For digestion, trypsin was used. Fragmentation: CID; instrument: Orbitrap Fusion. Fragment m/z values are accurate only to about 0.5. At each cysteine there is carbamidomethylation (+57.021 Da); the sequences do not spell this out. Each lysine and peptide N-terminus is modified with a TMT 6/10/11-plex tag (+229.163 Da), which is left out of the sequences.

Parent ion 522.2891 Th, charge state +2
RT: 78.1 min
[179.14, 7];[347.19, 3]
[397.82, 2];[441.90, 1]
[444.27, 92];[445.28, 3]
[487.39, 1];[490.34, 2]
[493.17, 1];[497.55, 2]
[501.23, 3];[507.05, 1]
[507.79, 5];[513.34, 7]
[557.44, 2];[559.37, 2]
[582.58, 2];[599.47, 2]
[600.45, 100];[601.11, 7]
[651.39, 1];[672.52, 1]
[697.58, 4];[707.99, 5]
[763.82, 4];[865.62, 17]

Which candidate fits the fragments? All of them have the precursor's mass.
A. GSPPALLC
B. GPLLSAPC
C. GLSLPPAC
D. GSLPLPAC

Select C (GLSLPPAC).

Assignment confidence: 0.99
Fragment annotation: 179.14 y1 +C; 347.19 y3 +PA; 444.27 y4 +P; 557.44 y5 +L; 487.39 b3 +GLS; 600.45 b4 +L; 697.58 b5 +P; 865.62 b7 +PA; 513.34 parent-H2O++; 445.28 y4 13C